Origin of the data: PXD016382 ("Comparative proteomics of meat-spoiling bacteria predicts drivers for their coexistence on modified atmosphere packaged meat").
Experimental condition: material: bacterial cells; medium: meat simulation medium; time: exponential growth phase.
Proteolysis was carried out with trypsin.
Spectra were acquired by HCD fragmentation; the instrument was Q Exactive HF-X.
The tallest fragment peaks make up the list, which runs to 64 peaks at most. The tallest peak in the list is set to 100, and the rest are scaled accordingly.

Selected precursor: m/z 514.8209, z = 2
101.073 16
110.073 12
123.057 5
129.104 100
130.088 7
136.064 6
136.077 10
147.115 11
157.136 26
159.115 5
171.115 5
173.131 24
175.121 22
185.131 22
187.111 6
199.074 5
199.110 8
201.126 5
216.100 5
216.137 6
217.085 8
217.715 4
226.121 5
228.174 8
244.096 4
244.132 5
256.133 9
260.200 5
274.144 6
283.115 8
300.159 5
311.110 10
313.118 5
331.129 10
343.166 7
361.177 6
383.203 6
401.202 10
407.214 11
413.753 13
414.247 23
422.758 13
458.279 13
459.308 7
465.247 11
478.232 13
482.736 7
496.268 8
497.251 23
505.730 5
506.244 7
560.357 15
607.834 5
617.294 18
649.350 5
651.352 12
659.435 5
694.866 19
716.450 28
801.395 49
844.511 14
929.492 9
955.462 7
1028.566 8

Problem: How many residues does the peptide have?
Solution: Residue count: 10.

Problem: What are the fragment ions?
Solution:
| m/z | ion |
|---|---|
| 175.12 | y1 +R |
| 459.31 | y4 +GVK |
| 560.36 | y5 +T |
| 659.44 | y6 +V |
| 716.45 | y7 +G |
| 844.51 | y8 +Q |
| 422.76 | y8++ |
| 458.28 | y9++ +A |
| 185.13 | b2 +LA |
| 413.75 | y8-H2O++ |
| 414.25 | y8-NH3++ |
| 157.14 | a2 |
| 101.07 | imm Q |

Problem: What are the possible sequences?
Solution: LAQGVTGVKR (prob. 0.99)

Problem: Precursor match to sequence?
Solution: +13.0 ppm, based on a calculated m/z of 514.8142.

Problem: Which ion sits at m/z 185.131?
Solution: The m/z 185.131 peak is b2, meaning the first 2 residues (LA), charge 1+.

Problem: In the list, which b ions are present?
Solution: b2.